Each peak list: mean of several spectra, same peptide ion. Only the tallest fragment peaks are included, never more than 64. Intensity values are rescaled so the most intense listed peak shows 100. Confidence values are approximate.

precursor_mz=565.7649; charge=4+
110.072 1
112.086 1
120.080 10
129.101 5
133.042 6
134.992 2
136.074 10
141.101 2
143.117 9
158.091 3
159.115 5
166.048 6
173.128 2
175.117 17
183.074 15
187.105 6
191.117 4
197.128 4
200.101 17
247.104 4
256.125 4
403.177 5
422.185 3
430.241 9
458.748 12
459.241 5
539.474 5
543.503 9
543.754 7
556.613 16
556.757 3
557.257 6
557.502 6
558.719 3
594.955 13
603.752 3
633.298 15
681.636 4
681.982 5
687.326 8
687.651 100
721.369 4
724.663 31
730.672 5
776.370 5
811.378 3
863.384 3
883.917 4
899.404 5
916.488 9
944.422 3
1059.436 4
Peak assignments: 175.117 is y(1) +R | 811.378 is y(6) | 556.613 is y(14)+++ | 594.955 is y(15)+++ +D | 633.298 is y(16)+++ +D | 687.651 is y(17)+++ +Y | 200.101 is b(2) +AQ | 158.091 is y(1)-NH3 | 776.370 is y(13)-NH3++ | 183.074 is b(2)-NH3 | 112.086 is immonium R-NH3 | 136.074 is immonium Y
Top hit: AQYDDVASRSRAEAESWYR
Match confidence: highly likely
PTMs: none | Formula: C96H142N30O34 | Theoretical neutral mass: 2259.0305 Da | Intensity explained: 48% | Taxon: Homo sapiens | Stretches of unproven order: A1-Q2, V6-E13, A14-Y18

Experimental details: The sample originates from Homo sapiens. MS/MS fragmentation: HCD.